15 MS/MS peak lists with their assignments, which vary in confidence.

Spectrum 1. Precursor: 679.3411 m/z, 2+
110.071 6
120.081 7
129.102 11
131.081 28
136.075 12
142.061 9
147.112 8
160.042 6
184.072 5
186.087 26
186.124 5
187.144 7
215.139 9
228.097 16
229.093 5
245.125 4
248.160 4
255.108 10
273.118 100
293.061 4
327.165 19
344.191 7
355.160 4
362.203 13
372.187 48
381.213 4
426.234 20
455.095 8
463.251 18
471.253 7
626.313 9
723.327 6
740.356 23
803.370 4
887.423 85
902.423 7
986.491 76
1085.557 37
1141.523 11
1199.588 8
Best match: (cam)-TNVVFNYTNTK
ID confidence: fair
Measured neutral mass: 1356.668 Da
Fragment ions: 120.081 [imm(F)]; 129.102 [y1-H2O]; 131.081 [a1]; 136.075 [imm(Y)]; 147.112 [y1]; 245.125 [a2]; 248.160 [y2]; 255.108 [b2-H2O]; 273.118 [b2]; 344.191 [a3]; 355.160 [b3-NH3]; 362.203 [y3]; 372.187 [b3]; 463.251 [y4]; 471.253 [b4]; 626.313 [y5]; 723.327 [y6-NH3]; 740.356 [y6]; 887.423 [y7]; 986.491 [y8]; 1085.557 [y9]

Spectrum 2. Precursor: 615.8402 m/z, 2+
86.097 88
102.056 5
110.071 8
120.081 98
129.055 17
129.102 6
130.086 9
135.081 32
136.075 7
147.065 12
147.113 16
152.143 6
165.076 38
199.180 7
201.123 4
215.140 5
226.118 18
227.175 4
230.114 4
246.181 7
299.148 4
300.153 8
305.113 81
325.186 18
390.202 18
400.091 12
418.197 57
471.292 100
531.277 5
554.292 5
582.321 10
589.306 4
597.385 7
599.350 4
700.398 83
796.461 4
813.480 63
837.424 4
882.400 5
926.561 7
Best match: (fo)-EFLITQPQVK
ID confidence: good
Calculated monoisotopic mass: 1229.6656 Da
Intensity explained: 80%
Organism: Flavobacterium johnsoniae
Measured neutral mass: 1229.666 Da
Fragment ions: 86.097 [imm(L/I)]; 102.056 [imm(E)]; 120.081 [imm(F)]; 129.102 [y1-H2O]; 130.086 [y1-NH3]; 147.113 [y1]; 199.180 [int LI-CO]; 215.140 [int IT]; 226.118 [int QP]; 227.175 [int LI]; 230.114 [int TQ]; 246.181 [y2]; 305.113 [b2]; 325.186 [int PQV]; 390.202 [a3]; 418.197 [b3]; 471.292 [y4]; 531.277 [b4]; 582.321 [y5-NH3]; 599.350 [y5]; 700.398 [y6]; 796.461 [y7-NH3]; 813.480 [y7]; 926.561 [y8]

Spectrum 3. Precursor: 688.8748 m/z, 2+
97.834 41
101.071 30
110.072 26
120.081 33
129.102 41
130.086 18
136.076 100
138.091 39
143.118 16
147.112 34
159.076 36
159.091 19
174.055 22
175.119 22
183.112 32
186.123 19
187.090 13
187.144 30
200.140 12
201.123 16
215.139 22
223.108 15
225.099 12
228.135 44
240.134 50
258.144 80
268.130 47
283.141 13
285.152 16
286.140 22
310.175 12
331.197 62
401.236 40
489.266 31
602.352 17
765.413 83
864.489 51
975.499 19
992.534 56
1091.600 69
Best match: E(cam)VVQVYLSAPSK
ID confidence: tentative
Competing matches: (cam)-EVVQVYLSAPSK - speculative
The peaks do not settle the modification site.
Measured neutral mass: 1375.735 Da
Fragment ions (first sequence): 101.071 [imm(Q)]; 129.102 [y1-H2O]; 130.086 [y1-NH3]; 136.076 [imm(Y)]; 147.112 [y1]; 159.076 [a1]; 183.112 [int LS-H2O]; 200.140 [int VQ-CO]; 201.123 [int LS]; 228.135 [int VQ]; 258.144 [a2]; 268.130 [b2-H2O]; 286.140 [b2]; 331.197 [y3]; 489.266 [y5]; 602.352 [y6]; 765.413 [y7]; 864.489 [y8]; 975.499 [b8]; 992.534 [y9]; 1091.600 [y10]

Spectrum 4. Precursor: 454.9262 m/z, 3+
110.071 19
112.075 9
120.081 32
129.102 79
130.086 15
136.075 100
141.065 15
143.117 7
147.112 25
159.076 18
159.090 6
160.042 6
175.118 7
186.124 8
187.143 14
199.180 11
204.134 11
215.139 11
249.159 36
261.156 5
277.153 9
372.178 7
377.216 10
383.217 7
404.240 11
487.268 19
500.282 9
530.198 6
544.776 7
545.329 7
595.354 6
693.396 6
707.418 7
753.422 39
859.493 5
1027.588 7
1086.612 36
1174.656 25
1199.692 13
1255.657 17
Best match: YLINE(cam)KGELVK
ID confidence: tentative
Competing matches: YLINEKGE(cam)LVK - speculative; YLINEK(cam)GELVK - speculative
The peaks do not settle the modification site.
Measured neutral mass: 1361.757 Da
Fragment ions (first sequence): 129.102 [y1-H2O]; 130.086 [y1-NH3]; 136.075 [imm(Y)]; 147.112 [y1]; 249.159 [a2]; 277.153 [b2]; 487.268 [y8^2]; 545.329 [y5]; 859.493 [y7]; 1086.612 [y9]; 1199.692 [y10]

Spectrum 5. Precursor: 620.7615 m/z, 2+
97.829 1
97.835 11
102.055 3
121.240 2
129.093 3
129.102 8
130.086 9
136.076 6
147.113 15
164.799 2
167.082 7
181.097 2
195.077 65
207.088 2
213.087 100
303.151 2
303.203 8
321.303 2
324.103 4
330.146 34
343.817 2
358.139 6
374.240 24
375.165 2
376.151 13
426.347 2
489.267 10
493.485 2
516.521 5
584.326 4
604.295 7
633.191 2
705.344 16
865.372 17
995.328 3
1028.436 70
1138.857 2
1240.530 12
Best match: unassigned
Measured neutral mass: 1239.508 Da

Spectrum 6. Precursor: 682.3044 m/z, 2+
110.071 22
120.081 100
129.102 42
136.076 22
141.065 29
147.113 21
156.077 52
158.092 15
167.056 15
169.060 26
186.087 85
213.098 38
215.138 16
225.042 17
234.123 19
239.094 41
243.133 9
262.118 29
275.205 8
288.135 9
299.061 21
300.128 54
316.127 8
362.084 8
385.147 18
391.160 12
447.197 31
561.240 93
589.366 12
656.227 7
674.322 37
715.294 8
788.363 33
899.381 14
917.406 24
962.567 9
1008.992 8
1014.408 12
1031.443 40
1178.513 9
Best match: ANFNENINFSGH
ID confidence: firm
Calculated monoisotopic mass: 1362.5953 Da
Intensity explained: 70%
Organism: Flavobacterium johnsoniae
Measured neutral mass: 1362.594 Da
Termini: one end was not made by the enzyme
Fragment ions: 110.071 [imm(H)]; 120.081 [imm(F)]; 156.077 [y1]; 158.092 [a2]; 169.060 [b2-NH3]; 186.087 [b2]; 213.098 [y2]; 234.123 [int NF-CO]; 262.118 [int NF]; 300.128 [y3]; 316.127 [b3-NH3]; 391.160 [int FNE]; 447.197 [b4]; 561.240 [y5]; 674.322 [y6]; 788.363 [y7]; 899.381 [b8-H2O]; 917.406 [b8]; 1014.408 [y9-NH3]; 1031.443 [y9]; 1178.513 [y10]

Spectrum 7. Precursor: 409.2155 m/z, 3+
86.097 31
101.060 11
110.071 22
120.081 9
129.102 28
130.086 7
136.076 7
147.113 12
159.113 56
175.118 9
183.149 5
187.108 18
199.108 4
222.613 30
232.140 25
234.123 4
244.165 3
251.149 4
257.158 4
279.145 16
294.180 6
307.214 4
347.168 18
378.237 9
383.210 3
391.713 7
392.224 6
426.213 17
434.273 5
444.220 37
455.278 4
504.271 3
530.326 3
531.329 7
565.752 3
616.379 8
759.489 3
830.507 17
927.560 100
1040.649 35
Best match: (fo)-LHFIKDPDGR
ID confidence: fair
Measured neutral mass: 1224.625 Da
Fragment ions: 86.097 [imm(L/I)]; 110.071 [imm(H)]; 120.081 [imm(F)]; 175.118 [y1]; 222.613 [y4^2]; 232.140 [y2]; 251.149 [a2]; 279.145 [b2]; 347.168 [y3]; 391.713 [b6^2]; 426.213 [b3]; 444.220 [y4]

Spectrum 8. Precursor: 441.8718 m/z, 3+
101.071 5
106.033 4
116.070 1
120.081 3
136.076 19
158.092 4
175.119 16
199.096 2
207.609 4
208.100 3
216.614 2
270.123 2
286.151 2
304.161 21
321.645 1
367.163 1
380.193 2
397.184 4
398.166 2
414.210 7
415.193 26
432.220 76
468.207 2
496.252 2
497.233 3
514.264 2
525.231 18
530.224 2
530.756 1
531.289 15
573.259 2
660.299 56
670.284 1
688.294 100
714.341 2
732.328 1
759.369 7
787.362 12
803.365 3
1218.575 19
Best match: unidentified
Measured neutral mass: 1322.594 Da

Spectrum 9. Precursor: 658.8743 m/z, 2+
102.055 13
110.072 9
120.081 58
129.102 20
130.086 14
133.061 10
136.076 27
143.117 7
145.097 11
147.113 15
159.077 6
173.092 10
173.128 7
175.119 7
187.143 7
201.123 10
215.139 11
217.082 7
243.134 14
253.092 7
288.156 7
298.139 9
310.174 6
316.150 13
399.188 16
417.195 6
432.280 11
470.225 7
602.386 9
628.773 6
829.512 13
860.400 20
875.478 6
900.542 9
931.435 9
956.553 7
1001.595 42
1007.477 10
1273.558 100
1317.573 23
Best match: (fo)-STVTANLAVTLAK
ID confidence: speculative
Competing matches: (fo)-STVTANIAVTLAK - speculative; S(fo)TVTANLAVTLAK - speculative
Measured neutral mass: 1315.734 Da
Fragment ions (first sequence): 129.102 [y1-H2O]; 130.086 [y1-NH3]; 147.113 [y1]; 201.123 [y2-NH3]; 217.082 [b2]; 288.156 [a3]; 298.139 [b3-H2O]; 316.150 [b3]; 399.188 [b4-H2O]; 417.195 [b4]; 432.280 [y4]; 470.225 [b5-H2O]; 602.386 [y6]; 829.512 [y8]; 900.542 [y9]; 1001.595 [y10]

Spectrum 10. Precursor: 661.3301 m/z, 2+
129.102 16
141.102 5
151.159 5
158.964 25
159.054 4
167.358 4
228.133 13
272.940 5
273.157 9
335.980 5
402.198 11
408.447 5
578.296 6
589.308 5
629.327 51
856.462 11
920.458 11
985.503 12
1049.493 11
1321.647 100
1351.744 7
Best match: (cam)-SKEVQDM(ox)QKR
ID confidence: speculative
Measured neutral mass: 1320.646 Da
Fragment ions: 273.157 [b2]; 402.198 [b3]; 589.308 [y9^2]; 629.327 [b5]; 856.462 [y7-CH4SO]; 920.458 [y7]; 985.503 [y8-CH4SO]; 1049.493 [y8]; 1321.647 [parent]

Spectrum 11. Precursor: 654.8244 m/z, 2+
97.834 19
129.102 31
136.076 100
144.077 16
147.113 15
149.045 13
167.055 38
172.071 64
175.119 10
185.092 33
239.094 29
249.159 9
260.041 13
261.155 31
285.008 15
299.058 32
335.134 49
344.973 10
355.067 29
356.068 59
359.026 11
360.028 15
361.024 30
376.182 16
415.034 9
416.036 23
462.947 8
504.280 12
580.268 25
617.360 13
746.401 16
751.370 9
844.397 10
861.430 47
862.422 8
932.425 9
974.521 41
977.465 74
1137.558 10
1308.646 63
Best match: (cam)-GGYIDELKDNK
ID confidence: fair
Measured neutral mass: 1307.634 Da
Fragment ions: 129.102 [y1-H2O]; 136.076 [imm(Y)]; 144.077 [a2]; 147.113 [y1]; 172.071 [b2]; 261.155 [y2]; 335.134 [b3]; 376.182 [y3]; 504.280 [y4]; 617.360 [y5]; 746.401 [y6]; 844.397 [y7-NH3]; 861.430 [y7]; 974.521 [y8]; 1308.646 [parent]

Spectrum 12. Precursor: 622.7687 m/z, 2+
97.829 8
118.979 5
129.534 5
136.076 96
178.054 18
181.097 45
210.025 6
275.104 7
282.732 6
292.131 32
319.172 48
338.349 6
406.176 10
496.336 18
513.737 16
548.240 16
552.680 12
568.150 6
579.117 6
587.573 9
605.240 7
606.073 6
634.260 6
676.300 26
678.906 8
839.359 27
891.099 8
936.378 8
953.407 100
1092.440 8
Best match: no peptide assigned
Measured neutral mass: 1243.523 Da

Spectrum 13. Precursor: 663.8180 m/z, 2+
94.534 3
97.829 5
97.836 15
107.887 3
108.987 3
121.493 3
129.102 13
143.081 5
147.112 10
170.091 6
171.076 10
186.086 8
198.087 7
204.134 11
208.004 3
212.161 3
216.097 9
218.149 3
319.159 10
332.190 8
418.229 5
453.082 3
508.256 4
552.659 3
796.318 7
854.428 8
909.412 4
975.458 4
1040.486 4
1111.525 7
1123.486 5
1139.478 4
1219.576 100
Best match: (cam)-GTADAGEHIVDGK
ID confidence: fair
Measured neutral mass: 1325.621 Da
Fragment ions: 129.102 [y1-H2O]; 147.112 [y1]; 198.087 [b2-H2O]; 204.134 [y2]; 216.097 [b2]; 319.159 [y3]; 418.229 [y4]; 796.318 [b8]; 854.428 [y8]; 909.412 [b9]; 1040.486 [y10]; 1111.525 [y11]; 1123.486 [b11]

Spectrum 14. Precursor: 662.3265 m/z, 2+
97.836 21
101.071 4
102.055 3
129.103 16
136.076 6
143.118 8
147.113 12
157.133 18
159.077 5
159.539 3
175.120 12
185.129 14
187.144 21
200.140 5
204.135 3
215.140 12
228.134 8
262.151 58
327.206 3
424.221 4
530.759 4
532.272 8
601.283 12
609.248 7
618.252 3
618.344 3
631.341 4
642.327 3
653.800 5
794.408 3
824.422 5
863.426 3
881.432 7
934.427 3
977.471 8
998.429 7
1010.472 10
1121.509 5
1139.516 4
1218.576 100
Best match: ALEESYVAE(cam)QK
ID confidence: fair
Measured neutral mass: 1322.638 Da
Fragment ions: 101.071 [imm(Q)]; 102.055 [imm(E)]; 129.103 [y1-H2O]; 136.076 [imm(Y)]; 147.113 [y1]; 157.133 [a2]; 185.129 [b2]; 532.272 [y4]; 631.341 [y5]; 653.800 [parent-NH3^2]; 794.408 [y6]; 863.426 [b8]; 881.432 [y7]; 1010.472 [y8]; 1121.509 [y9-H2O]; 1139.516 [y9]

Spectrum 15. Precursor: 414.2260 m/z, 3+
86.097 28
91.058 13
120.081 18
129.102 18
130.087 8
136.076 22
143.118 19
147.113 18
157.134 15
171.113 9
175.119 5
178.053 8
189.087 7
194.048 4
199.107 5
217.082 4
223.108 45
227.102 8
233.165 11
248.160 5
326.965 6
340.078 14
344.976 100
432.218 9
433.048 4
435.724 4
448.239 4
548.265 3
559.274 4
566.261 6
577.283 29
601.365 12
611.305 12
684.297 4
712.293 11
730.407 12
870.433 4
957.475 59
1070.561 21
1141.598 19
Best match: VAISNLH(cam)SNTK
ID confidence: fair
Measured neutral mass: 1239.656 Da
Fragment ions: 86.097 [imm(L/I)]; 129.102 [y1-H2O]; 130.087 [y1-NH3]; 143.118 [a2]; 147.113 [y1]; 171.113 [b2]; 248.160 [y2]; 435.724 [y7^2]; 870.433 [y7]; 957.475 [y8]; 1070.561 [y9]; 1141.598 [y10]

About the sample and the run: The sample material stems from Flavobacterium johnsoniae. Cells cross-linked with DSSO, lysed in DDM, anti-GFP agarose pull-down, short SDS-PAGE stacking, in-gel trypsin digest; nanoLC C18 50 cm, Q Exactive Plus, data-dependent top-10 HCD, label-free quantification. Proteolysis was carried out with trypsin. MS used: Q Exactive Plus. The software merged each recognised isotope cluster into one peak at charge 1.